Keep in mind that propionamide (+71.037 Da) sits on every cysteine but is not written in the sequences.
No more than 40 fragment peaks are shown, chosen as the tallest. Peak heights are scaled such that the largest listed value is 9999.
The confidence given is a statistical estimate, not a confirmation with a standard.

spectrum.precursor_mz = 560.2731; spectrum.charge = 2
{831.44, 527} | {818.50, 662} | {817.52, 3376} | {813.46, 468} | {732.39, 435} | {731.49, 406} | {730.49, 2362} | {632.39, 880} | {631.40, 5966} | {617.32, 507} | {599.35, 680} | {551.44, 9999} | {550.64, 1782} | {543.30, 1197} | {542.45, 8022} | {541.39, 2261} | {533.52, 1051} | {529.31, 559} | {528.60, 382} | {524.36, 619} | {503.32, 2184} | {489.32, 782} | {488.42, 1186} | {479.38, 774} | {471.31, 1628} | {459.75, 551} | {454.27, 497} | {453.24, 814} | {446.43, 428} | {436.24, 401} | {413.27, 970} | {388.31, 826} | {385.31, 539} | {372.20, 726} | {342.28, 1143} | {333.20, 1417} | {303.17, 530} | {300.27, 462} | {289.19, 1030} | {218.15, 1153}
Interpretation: GSGTSVQDVNR
How sure: 99%
Alternative assignments: none found
Modifications: none
Theoretical neutral mass: 1118.5316 Da
Explained intensity: 59%
Bond coverage: 8 of 10
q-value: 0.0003
Protein match: Signal recognition particle protein (ffh, Q18BB4)
Precursor neutral mass: 1118.532 Da
Stretches of unproven order: G1-S2, N10-R11
Ion assignments:
{831.44, 527} = b9 | {818.50, 662} = y7 13C | {817.52, 3376} = y7 | {813.46, 468} = b9-H2O | {732.39, 435} = b8 | {731.49, 406} = y6 13C | {730.49, 2362} = y6 | {632.39, 880} = y5 13C | {631.40, 5966} = y5 | {617.32, 507} = b7 | {599.35, 680} = b7-H2O | {551.44, 9999} = parent-H2O++ | {550.64, 1782} = ? | {543.30, 1197} = ? | {542.45, 8022} = ? | {541.39, 2261} = ? | {533.52, 1051} = ? | {529.31, 559} = ? | {528.60, 382} = ? | {524.36, 619} = ? | {503.32, 2184} = y4 | {489.32, 782} = b6 | {488.42, 1186} = y9++ | {479.38, 774} = ? | {471.31, 1628} = b6-H2O | {459.75, 551} = y8++ | {454.27, 497} = ? | {453.24, 814} = ? | {446.43, 428} = ? | {436.24, 401} = ? | {413.27, 970} = ? | {388.31, 826} = y3 | {385.31, 539} = ? | {372.20, 726} = b5-H2O | {342.28, 1143} = ? | {333.20, 1417} = ? | {303.17, 530} = b4 | {300.27, 462} = ? | {289.19, 1030} = y2 | {218.15, 1153} = ?

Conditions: Species of origin: Clostridioides difficile 630. Experimental condition: strain: 630Δerm; material: cells; extract: cytosolic protein fraction; medium: brain heart infusion (BHI) complex medium; time: late exponential phase; internal standard: 15N-labelled cells grown on 15N-CDCM. Digest: trypsin. Setup: LTQ Orbitrap Velos, CID. Fragment tolerance: 0.5 m/z.